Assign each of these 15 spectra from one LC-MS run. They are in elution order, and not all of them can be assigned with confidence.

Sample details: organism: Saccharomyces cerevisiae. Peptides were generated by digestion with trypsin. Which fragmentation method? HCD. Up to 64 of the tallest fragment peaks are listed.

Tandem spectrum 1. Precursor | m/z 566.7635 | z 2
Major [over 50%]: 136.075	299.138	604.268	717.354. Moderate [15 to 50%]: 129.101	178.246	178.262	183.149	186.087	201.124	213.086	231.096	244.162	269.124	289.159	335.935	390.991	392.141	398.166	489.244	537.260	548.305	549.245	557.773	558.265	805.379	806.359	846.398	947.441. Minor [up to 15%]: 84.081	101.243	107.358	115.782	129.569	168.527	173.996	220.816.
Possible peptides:
1) ANTEIN[Deamidated]AENR [98%]
Peak assignments: {"186.087": "b2", "269.124": "b3-H2O", "289.159": "y2", "398.166": "b4-H2O", "489.244": "y4", "604.268": "y5", "717.354": "y6", "846.398": "y7", "947.441": "y8"}

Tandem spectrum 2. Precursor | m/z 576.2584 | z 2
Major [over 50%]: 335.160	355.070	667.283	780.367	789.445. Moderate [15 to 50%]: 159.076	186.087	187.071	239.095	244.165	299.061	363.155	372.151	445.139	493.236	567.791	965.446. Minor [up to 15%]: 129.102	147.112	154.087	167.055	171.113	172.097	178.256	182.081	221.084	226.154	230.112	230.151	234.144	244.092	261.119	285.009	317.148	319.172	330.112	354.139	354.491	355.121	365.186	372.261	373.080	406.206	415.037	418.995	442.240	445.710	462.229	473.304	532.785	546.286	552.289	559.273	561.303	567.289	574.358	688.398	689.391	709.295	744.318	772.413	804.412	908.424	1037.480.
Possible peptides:
1) N[+0.9840]AGQIC[+71.0371]SSGSR [85%]
Peak assignments: {"159.076": "a2", "187.071": "b2", "244.092": "b3", "319.172": "y3", "354.139": "b4-H2O", "355.121": "b4-NH3", "372.151": "b4", "406.206": "y4", "445.710": "y8-H2O(2+)", "493.236": "y5", "667.283": "y6", "780.367": "y7", "908.424": "y8", "965.446": "y9"}

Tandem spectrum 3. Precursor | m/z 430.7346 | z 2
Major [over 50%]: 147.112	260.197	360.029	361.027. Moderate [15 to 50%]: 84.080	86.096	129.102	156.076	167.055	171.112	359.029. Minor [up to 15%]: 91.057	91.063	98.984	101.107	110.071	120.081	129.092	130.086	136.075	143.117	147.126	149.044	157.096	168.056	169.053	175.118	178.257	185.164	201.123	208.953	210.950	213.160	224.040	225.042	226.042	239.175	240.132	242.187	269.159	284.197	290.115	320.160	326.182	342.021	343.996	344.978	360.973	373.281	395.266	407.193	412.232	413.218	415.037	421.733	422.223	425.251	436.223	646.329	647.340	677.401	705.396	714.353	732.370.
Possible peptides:
1) KGSYVGIH [75%]
Peak assignments: {"84.080": "Imm-K-NH3", "86.096": "Imm-L/I", "101.107": "a1", "110.071": "Imm-H", "136.075": "Imm-Y", "156.076": "y1", "269.159": "y2", "326.182": "y3", "421.733": "precursor-H2O(2+)", "422.223": "precursor-NH3(2+)", "425.251": "y4", "436.223": "b4", "677.401": "a7", "705.396": "b7", "714.353": "y7-H2O", "732.370": "y7"}

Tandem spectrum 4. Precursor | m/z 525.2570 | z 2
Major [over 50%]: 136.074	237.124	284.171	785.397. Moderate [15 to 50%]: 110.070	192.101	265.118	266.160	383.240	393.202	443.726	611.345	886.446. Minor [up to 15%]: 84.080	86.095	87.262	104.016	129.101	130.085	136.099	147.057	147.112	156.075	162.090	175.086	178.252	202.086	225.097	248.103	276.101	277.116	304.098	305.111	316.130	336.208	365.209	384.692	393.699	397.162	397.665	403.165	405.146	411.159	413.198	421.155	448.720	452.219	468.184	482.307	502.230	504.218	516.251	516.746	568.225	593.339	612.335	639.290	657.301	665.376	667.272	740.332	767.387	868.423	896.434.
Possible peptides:
1) YTC[+71.0371]EVVHK [90%]
Peak assignments: {"84.080": "Imm-K-NH3", "110.070": "Imm-H", "129.101": "y1-H2O", "130.085": "y1-NH3", "136.074": "Imm-Y", "147.112": "y1", "237.124": "a2", "265.118": "b2", "266.160": "y2-H2O", "276.101": "TC[+71.0371] internal", "284.171": "y2", "383.240": "y3", "384.692": "y6-NH3(2+)", "393.202": "y6(2+)", "403.165": "C[+71.0371]EV internal", "405.146": "TC[+71.0371]E internal", "421.155": "b3-H2O", "443.726": "y7(2+)", "482.307": "y4", "502.230": "C[+71.0371]EVV internal", "516.251": "precursor-H2O(2+)", "516.746": "precursor-NH3(2+)", "593.339": "y5-H2O", "611.345": "y5", "667.272": "b5", "767.387": "y6-H2O", "785.397": "y6", "868.423": "y7-H2O", "886.446": "y7"}

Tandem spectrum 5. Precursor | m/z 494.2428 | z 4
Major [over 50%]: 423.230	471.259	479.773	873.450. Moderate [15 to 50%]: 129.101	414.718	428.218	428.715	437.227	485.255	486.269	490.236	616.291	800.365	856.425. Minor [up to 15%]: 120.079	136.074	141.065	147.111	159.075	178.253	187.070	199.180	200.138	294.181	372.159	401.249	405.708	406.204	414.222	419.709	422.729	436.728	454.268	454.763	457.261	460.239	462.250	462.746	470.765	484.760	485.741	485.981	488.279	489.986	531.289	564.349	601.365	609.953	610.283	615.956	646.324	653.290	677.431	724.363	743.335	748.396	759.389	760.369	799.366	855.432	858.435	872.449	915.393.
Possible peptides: no peptide assigned

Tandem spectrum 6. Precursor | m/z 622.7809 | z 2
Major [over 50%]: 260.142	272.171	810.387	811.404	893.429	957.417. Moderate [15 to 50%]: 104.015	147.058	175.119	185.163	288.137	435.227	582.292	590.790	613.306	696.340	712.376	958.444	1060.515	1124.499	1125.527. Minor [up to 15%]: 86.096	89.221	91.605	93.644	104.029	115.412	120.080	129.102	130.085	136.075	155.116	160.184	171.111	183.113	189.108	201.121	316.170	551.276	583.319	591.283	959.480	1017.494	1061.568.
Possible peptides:
1) C[+71.0371]LM[+15.9949]NNFYPR [90%]
Peak assignments: {"86.096": "Imm-L/I", "120.080": "Imm-F", "136.075": "Imm-Y", "147.058": "a1", "175.119": "y1", "260.142": "a2", "272.171": "y2", "288.137": "b2", "435.227": "y3", "582.292": "y4", "696.340": "y5", "810.387": "y6", "957.417": "y7"}

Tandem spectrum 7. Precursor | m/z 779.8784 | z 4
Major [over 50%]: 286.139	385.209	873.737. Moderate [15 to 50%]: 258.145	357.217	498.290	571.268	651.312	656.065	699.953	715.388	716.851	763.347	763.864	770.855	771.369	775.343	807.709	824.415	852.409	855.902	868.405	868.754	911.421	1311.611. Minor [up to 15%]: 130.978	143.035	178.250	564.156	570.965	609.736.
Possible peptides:
1) N[+0.9840]GLVLPTHSQEQTPSHTC[+71.0371]NHEM[+15.9949]LVLSR [55%]
Peak assignments: {"258.145": "a3", "286.139": "b3", "357.217": "y3-H2O", "385.209": "b4", "498.290": "b5", "763.864": "y12(2+)", "807.709": "y20(3+)", "855.902": "y14(2+)", "873.737": "y22(3+)", "911.421": "y23(3+)"}

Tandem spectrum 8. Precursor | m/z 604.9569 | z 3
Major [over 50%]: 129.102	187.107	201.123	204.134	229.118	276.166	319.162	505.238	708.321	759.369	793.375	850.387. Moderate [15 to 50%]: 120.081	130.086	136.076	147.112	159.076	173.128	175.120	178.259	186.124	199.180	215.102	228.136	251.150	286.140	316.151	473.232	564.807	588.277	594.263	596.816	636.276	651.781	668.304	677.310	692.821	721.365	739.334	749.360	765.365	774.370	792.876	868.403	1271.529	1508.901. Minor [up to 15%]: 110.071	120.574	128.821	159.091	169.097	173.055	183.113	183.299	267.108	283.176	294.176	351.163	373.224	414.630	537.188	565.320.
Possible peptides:
1) IDSIIHEHEAYWN[Deamidated]GK [99%]
Peak assignments: {"110.071": "Imm-H", "129.102": "y1-H2O", "130.086": "y1-NH3", "136.076": "Imm-Y", "147.112": "y1", "159.091": "Imm-W", "173.055": "N[Deamidated]G internal", "186.124": "y2-H2O", "187.107": "y2-NH3", "201.123": "a2", "204.134": "y2", "229.118": "b2", "251.150": "IH internal", "267.108": "HE internal", "316.151": "b3", "319.162": "y3", "505.238": "y4", "636.276": "y10(2+)", "668.304": "y5", "692.821": "y11(2+)", "739.334": "y6", "749.360": "y12(2+)", "792.876": "y13(2+)", "793.375": "y13(2+) M+1", "850.387": "y14(2+)", "1271.529": "y10"}

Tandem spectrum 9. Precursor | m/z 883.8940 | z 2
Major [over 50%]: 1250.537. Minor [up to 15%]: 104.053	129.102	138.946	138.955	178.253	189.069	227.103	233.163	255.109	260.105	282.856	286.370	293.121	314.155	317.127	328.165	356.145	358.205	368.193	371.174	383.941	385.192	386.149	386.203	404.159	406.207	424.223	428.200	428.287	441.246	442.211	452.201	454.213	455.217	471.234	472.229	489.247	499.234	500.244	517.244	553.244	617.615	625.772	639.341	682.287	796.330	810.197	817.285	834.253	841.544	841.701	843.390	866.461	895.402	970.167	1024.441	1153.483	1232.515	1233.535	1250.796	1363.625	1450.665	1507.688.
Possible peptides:
1) MGAGSLPEEVNETC[+71.0371]MK [90%]
Peak assignments: {"104.053": "Imm-M", "129.102": "y1-H2O", "189.069": "b2", "227.103": "PE internal", "260.105": "b3", "317.127": "b4", "356.145": "PEE internal", "386.149": "b5-H2O", "404.159": "b5", "452.201": "y3", "489.247": "a6", "499.234": "b6-H2O", "517.244": "b6", "553.244": "y4", "625.772": "y10(2+)", "682.287": "y5", "796.330": "y6", "895.402": "y7", "1024.441": "y8", "1153.483": "y9", "1232.515": "y10-H2O", "1250.537": "y10", "1363.625": "y11"}

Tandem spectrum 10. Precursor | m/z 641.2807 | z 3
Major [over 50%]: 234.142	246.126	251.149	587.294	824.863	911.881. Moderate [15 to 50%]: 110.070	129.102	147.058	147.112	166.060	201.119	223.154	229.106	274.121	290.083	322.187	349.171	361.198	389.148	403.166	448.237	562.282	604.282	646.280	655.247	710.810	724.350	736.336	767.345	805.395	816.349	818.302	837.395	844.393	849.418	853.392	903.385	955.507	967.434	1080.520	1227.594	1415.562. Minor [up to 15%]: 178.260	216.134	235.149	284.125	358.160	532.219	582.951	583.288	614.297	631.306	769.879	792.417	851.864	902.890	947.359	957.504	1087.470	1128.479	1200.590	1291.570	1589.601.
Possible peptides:
1) VC[Propionamide]DIEYEQLC[Propionamide]NVDSK with a sodium ion in place of a proton (+21.982 Da) (unlocalised) [40%]
Peak assignments: {"129.102": "y1-H2O", "147.112": "y1", "216.134": "y2-H2O", "234.142": "y2", "246.126": "a2", "274.121": "b2", "349.171": "y3", "358.160": "DIE internal", "389.148": "b3", "403.166": "C[+71.0371]DI internal", "448.237": "y4", "562.282": "y5", "646.280": "y10(2+)", "710.810": "y11(2+)", "736.336": "y6", "767.345": "y12(2+)", "816.349": "y13-NH3(2+)", "824.863": "y13(2+)", "849.418": "y7", "902.890": "y14-H2O(2+)", "903.385": "y14-NH3(2+)", "911.881": "y14(2+)", "1128.479": "y9", "1291.570": "y10"}

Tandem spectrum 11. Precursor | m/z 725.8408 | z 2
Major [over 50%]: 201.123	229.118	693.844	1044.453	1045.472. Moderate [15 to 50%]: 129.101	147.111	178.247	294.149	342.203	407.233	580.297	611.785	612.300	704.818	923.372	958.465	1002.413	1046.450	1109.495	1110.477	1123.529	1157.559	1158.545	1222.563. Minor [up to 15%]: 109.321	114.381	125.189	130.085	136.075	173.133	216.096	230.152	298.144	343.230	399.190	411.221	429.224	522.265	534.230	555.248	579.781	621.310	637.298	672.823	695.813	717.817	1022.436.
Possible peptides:
1) DILSVDYTDIM[Oxidation]K + a sodium ion in place of a proton (+21.982 Da) (site open) [90%]
Peak assignments: {"129.101": "y1-H2O", "130.085": "y1-NH3", "136.075": "Imm-Y", "147.111": "y1", "201.123": "a2", "229.118": "b2", "230.152": "y2-CH4SO", "294.149": "y2", "342.203": "b3", "407.233": "y3", "411.221": "b4-H2O", "522.265": "y4", "555.248": "y9(2+)", "611.785": "y10(2+)", "693.844": "precursor-CH4SO(2+)", "923.372": "y7", "1022.436": "y8", "1044.453": "b9", "1109.495": "y9", "1222.563": "y10"}

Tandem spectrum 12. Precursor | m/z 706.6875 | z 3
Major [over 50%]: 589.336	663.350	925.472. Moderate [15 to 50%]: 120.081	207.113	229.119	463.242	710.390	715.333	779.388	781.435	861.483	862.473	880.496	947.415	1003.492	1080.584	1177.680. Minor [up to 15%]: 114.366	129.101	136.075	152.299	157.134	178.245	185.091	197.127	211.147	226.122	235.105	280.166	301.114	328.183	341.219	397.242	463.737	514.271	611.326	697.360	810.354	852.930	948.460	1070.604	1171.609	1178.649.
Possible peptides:
1) IN[Deamidated]GQFGTVEFVPIHFM[Oxidation]HK [70%]
Peak assignments: {"120.081": "Imm-F", "129.101": "y1-H2O", "229.119": "b2", "301.114": "N[Deamidated]GQ internal", "463.242": "y7(2+)", "715.333": "y5", "779.388": "y13(2+)", "852.930": "y14(2+)", "925.472": "y7", "1171.609": "y9"}

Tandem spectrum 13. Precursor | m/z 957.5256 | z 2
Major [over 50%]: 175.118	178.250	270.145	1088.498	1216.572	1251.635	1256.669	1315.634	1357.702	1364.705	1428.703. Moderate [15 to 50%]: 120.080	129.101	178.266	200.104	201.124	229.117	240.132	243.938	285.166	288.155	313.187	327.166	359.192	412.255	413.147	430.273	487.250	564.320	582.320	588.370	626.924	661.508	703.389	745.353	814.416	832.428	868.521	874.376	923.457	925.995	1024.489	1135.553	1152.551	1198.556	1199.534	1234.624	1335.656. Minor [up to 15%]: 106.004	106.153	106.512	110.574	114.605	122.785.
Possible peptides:
1) LSGSIVTPLDVEN[Deamidated]SLLQK [90%]
Peak assignments: {"129.101": "y1-H2O", "201.124": "b2", "240.132": "b3-H2O", "327.166": "b4-H2O", "588.370": "y5", "703.389": "y6", "814.416": "y7-H2O", "832.428": "y7", "868.521": "b9", "1256.669": "y11", "1357.702": "y12"}

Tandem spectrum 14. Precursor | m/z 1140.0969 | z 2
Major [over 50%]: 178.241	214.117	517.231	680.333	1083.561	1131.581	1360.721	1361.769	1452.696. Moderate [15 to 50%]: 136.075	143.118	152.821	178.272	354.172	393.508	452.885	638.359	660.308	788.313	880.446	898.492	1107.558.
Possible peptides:
1) VNYSNVQISDLFFLSQYIK via the M+1 peak [60%]
Peak assignments: {"136.075": "Imm-Y", "214.117": "b2", "638.359": "y5", "660.308": "b6-NH3", "898.492": "y7", "1360.721": "y11"}

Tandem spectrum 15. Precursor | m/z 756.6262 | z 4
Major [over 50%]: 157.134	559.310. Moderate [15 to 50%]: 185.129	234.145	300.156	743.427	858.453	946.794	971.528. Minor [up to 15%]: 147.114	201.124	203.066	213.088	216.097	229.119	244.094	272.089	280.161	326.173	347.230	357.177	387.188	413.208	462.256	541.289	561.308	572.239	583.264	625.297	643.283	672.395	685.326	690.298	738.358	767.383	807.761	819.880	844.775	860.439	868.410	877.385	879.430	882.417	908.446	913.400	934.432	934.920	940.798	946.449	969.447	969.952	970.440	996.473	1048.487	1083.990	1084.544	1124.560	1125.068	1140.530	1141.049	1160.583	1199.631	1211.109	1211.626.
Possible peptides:
1) AIDSSQTAGYHVDLTIQDLLDAIPDISK + an aluminium ion in place of three protons (+23.958 Da) (site open) [90%]
Peak assignments: {"147.114": "y1", "157.134": "a2", "185.129": "b2", "201.124": "IS internal", "203.066": "DS internal", "213.088": "PD internal", "216.097": "SQ internal", "229.119": "ID internal", "234.145": "y2", "244.094": "QD internal", "280.161": "y5(2+)", "300.156": "b3", "326.173": "IPD internal", "347.230": "y3", "357.177": "IQD internal", "387.188": "b4", "462.256": "y4", "541.289": "y5-H2O", "559.310": "y5", "672.395": "y6", "685.326": "b7-H2O", "743.427": "y7", "858.453": "y8", "970.440": "b18(2+)", "971.528": "y9", "1141.049": "b21(2+)", "1211.626": "y22(2+)"}